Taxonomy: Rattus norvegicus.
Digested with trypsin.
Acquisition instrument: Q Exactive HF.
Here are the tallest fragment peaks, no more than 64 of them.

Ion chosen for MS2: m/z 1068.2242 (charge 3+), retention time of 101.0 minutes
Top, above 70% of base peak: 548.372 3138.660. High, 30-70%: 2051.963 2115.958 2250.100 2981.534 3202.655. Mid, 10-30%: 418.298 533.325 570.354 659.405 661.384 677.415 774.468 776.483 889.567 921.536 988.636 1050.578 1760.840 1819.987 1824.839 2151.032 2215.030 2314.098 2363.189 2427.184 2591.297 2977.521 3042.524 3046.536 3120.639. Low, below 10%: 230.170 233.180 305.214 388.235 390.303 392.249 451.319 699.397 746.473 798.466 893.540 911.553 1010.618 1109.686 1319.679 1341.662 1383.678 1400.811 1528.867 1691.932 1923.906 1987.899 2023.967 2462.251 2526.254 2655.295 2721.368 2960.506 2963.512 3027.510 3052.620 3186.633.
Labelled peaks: no ion series assigned
Best hit: none found